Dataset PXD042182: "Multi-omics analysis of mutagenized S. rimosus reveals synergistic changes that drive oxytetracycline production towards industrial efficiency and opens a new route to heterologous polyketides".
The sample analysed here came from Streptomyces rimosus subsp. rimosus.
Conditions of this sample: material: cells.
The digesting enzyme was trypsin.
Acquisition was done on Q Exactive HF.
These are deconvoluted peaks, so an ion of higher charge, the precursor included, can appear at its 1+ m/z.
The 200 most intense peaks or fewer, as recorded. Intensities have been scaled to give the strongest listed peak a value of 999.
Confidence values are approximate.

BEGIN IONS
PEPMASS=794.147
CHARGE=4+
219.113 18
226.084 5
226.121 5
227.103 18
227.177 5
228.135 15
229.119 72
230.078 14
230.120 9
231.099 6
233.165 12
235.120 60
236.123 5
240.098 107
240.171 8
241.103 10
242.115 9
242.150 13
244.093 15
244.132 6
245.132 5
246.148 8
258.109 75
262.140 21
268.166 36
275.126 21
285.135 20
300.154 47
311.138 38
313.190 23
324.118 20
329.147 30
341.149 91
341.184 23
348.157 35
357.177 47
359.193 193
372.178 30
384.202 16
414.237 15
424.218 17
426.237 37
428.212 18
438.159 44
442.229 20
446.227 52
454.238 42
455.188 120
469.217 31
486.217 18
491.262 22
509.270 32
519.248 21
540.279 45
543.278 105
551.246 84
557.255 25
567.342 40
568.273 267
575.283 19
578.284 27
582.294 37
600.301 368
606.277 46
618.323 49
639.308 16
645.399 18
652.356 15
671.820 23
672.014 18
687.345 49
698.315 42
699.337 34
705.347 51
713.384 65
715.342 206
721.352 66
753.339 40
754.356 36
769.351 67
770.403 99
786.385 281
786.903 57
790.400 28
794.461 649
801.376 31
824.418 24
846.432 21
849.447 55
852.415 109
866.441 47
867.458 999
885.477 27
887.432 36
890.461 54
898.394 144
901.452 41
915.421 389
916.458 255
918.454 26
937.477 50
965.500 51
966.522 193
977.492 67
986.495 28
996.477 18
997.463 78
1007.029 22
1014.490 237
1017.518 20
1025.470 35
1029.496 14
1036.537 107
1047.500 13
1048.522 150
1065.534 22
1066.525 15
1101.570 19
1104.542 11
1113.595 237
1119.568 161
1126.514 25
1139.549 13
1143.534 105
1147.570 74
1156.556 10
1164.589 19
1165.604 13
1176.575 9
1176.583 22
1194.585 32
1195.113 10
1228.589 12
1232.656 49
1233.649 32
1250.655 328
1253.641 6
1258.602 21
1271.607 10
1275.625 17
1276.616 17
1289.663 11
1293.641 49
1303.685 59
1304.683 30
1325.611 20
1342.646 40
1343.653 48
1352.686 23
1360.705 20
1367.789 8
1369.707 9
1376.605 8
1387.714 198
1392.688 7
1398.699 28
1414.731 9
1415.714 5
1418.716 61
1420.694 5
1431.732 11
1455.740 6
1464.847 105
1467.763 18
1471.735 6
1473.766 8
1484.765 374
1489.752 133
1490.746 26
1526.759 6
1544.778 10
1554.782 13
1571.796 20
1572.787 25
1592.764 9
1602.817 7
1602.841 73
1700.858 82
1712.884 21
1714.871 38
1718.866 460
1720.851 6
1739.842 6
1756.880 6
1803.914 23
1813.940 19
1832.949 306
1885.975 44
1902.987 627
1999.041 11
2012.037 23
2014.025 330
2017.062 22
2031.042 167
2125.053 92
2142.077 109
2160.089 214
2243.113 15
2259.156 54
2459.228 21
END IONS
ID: NPENIFAEVEQAIFSPHHFVPGIGPSPDK (99%)
PTMs: none | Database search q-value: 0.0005 | Source protein: Catalase (bca2, A0ABY3YYN6) | Order taken from the database: N1-E3, A12-I13, D28-K29
What each peak is:
262.140 → y2
359.193 → y3
446.227 → y4
543.278 → y5
600.301 → y6
713.384 → y7
770.403 → y8
867.458 → y9
966.522 → y10
1113.595 → y11
1250.655 → y12
1387.714 → y13
1484.765 → y14
1571.796 → y15
1718.866 → y16
1902.987 → y18
2031.042 → y19
2160.089 → y20
2259.156 → y21
2459.228 → y23
341.149 → b3
455.188 → b4
568.273 → b5
715.342 → b6
786.385 → b7
915.421 → b8
1014.490 → b9
1143.534 → b10
244.132 → y2-18
341.184 → y3-18
428.212 → y4-18
582.294 → y6-18
849.447 → y9-18
1369.707 → y13-18
1554.782 → y15-17
1700.858 → y16-18
1813.940 → y17-18
1885.975 → y18-17
2014.025 → y19-17
1007.029 → y19-18^2
2142.077 → y20-18
324.118 → b3-17
438.159 → b4-17
551.246 → b5-17
698.315 → b6-17
769.351 → b7-17
898.394 → b8-17
996.477 → b9-18
997.463 → b9-17
1126.514 → b10-17
1325.611 → b12-17
540.279 → a5
687.345 → a6
887.432 → a8
986.495 → a9
219.113 → int(FA)
226.084 → int(EN-18)
227.103 → int(PE)
228.135 → int(NI)
229.119 → int(EV)
235.120 → int(PH)
240.098 → int(EQ-18)
242.115 → int(GPS)
244.093 → int(EN)
258.109 → int(EQ)
268.166 → int(PGI)
275.126 → int(HH)
285.135 → int(HF)
300.154 → int(AEV)
311.138 → int(EQA-18)
313.190 → int(QAI)
329.147 → int(EQA)
348.157 → int(FAE)
357.177 → int(ENI)
372.178 → int(PHH)
384.202 → int(HFV)
442.229 → int(EQAI)
469.217 → int(FSPH)
486.217 → int(EVEQ)
509.270 → int(PGIGPS)
519.248 → int(PHHF)
230.120 → int(EV)+i
236.123 → int(PH)+i
241.103 → int(EQ-18)+i
1572.787 → y15+i